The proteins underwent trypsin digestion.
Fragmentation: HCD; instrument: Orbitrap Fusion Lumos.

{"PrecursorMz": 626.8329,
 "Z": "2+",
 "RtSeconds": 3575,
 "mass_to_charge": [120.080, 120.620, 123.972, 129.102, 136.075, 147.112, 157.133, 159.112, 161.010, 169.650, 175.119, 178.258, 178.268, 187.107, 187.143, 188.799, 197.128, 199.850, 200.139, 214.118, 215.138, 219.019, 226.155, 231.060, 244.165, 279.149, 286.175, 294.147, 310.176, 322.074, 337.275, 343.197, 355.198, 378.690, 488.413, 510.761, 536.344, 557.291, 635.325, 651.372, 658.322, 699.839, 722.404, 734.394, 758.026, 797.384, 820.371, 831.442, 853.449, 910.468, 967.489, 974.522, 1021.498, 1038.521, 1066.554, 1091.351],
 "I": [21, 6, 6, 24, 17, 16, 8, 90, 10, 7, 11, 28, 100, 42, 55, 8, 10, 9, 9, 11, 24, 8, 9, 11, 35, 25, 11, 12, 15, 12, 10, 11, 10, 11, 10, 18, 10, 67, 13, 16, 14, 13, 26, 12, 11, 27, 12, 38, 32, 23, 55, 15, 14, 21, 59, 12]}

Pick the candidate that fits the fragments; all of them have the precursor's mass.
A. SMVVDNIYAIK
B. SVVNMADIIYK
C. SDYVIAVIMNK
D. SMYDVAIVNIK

The answer is SVVNMADIIYK, option B. Matched ions (b and y): 1 for A, 10 for B, 1 for C and 1 for D.

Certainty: 0.99
Annotated peaks: y1-H2O (129.102), Y immonium (136.075), y1 (147.112), a2 (159.112), b2 (187.107), b3 (286.175), y2 (310.176), y4 (536.344), y5 (651.372), y6 (722.404), y7 (853.449), y8 (967.489), y9 (1066.554)